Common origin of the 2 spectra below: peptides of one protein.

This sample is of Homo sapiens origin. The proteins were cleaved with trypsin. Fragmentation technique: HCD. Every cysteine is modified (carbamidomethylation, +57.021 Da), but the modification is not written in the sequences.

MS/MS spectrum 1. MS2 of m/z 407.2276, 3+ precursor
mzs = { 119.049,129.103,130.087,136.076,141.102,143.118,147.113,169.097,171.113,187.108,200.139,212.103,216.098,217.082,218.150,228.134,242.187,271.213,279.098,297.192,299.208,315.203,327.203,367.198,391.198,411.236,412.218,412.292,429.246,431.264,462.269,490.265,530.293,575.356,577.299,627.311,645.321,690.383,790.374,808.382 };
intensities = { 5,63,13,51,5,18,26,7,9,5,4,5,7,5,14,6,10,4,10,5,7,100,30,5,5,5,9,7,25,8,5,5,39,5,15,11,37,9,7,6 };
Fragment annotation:
| m/z | ion |
|---|---|
| 315.203 | y_3 |
| 129.103 | y_1-18 |
| 136.076 | immonium Y |
| 530.293 | y_5 |
| 645.321 | y_6 |
| 147.113 | y_1 |
| 429.246 | y_4 |
| 143.118 | internal AV-28 |
| 218.150 | y_2 |
| 130.087 | y_1-17 |
| 627.311 | y_6-18 |
| 242.187 | b_2 |
| 279.098 | internal YD |
| 690.383 | b_6 |
| 412.218 | y_4-17 |
| 171.113 | internal AV |
| 790.374 | y_7-18 |
| 216.098 | internal TN |
| 412.292 | b_4 |
| 299.208 | internal KAV |
| 169.097 | internal PA |
| 808.382 | y_7 |
| 141.102 | internal PA-28 |
| 462.269 | internal KAVY |
| 575.356 | b_5 |
| 411.236 | y_4-18 |
| 212.103 | internal NP |
| 297.192 | y_3-18 |
| 217.082 | internal DT |
| 200.139 | y_2-18 |
Proposed peptides:
- IKAVYDTNPAK (99%)

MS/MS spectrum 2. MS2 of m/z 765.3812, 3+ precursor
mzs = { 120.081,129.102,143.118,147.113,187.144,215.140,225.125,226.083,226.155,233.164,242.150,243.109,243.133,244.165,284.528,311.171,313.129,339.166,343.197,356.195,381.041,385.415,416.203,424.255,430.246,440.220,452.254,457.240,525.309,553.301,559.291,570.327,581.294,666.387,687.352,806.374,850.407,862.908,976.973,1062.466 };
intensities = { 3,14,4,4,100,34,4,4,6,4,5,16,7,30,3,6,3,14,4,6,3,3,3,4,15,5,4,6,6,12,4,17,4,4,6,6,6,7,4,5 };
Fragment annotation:
| m/z | ion |
|---|---|
| 187.144 | a_2 |
| 215.140 | b_2 |
| 244.165 | y_2 |
| 570.327 | b_5 |
| 243.109 | internal QN |
| 430.246 | y_3 |
| 129.102 | y_1-18 |
| 553.301 | b_5-17 |
| 243.133 | internal LE |
| 862.908 | y_14(2+) |
| 457.240 | b_4 |
| 850.407 | y_7 |
| 226.155 | y_2-18 |
| 687.352 | y_6 |
| 356.195 | internal LQN |
| 806.374 | y_13(2+) |
| 242.150 | internal LQ |
| 440.220 | b_4-17 |
| 559.291 | y_4 |
| 147.113 | y_1 |
| 225.125 | internal LE-18 |
| 343.197 | b_3 |
| 666.387 | b_6-17 |
Proposed peptides:
- TLQNILEVEKEM(ox)YGAEWPK (99%)

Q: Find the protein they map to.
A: Glycolipid transfer protein (GLTP, Q9NZD2).

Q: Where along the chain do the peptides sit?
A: IKAVYDTNPAK (56-66), TLQNILEVEKEMYGAEWPK (69-87).

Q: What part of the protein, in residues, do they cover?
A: Residues covered: 30; residues in the protein: 209; coverage: 14%.